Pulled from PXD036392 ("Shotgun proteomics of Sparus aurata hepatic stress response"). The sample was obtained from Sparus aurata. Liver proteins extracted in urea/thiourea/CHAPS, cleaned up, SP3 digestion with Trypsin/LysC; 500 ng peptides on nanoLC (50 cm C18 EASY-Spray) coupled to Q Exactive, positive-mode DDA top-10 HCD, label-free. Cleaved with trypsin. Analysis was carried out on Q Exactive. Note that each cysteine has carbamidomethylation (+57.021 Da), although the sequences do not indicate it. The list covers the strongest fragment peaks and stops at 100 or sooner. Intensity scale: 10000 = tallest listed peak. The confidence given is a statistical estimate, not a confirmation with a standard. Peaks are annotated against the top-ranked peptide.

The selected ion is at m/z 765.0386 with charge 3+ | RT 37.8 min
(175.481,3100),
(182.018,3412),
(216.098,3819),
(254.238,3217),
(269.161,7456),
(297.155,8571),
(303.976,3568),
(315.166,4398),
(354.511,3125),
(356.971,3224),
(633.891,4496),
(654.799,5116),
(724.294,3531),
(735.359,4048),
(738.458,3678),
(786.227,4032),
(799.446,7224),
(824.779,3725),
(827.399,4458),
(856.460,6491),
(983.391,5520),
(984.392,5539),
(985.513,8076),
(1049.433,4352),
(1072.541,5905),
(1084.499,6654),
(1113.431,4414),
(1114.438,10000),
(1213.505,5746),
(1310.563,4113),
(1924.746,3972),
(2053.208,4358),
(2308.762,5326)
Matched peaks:
799.446,y7
856.460,y8 +G
985.513,y9 +E
1072.541,y10 +S
827.399,b8
1084.499,b10 +EQ
654.799,b12++ +HS
Likeliest peptide: AASTRPQDEQHSEGPLSPVMR
Estimated probability: 0.90
Theoretical neutral mass: 2292.0917 Da
Mass error: +1.0 ppm
Backbone bonds with an ion: 6 of 20
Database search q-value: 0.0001
Species: Sparus aurata
Order taken from the database: A1-D8, E9-Q10, P15-R21